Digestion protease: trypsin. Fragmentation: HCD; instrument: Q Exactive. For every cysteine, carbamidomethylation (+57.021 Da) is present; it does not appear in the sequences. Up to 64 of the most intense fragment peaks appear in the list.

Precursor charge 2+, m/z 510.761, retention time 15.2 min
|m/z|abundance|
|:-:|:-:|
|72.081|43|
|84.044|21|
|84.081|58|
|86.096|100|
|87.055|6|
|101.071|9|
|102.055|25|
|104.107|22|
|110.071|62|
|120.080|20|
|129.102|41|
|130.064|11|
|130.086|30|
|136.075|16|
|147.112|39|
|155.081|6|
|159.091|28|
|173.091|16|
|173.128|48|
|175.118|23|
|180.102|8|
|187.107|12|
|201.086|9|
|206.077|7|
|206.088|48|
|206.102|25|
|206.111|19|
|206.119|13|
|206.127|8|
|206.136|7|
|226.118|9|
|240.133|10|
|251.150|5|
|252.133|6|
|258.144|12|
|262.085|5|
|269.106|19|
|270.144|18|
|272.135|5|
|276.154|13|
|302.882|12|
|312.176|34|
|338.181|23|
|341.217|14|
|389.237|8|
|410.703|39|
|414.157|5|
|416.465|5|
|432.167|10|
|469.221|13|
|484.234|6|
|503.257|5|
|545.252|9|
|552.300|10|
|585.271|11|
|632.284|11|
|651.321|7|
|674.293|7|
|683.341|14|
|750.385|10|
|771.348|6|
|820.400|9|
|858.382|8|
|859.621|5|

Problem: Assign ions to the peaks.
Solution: 147.112 -> y1 +K | 276.154 -> y2 +E | 389.237 -> y3 +L | 552.300 -> y4 +Y | 683.341 -> y5 +M | 820.400 -> y6 +H | 410.703 -> y6++ | 338.181 -> b3 +SLH | 469.221 -> b4 +M | 632.284 -> b5 +Y | 129.102 -> y1-H2O | 130.086 -> y1-NH3 | 258.144 -> y2-H2O | 173.128 -> a2 | 432.167 -> HMY internal | 545.252 -> LHMY internal | 84.044 -> immonium E-H2O | 84.081 -> immonium K-NH3 | 86.096 -> immonium L/I | 102.055 -> immonium E | 110.071 -> immonium H | 136.075 -> immonium Y

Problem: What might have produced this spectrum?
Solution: SLHMYLEK (firm)

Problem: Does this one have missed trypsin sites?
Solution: Zero.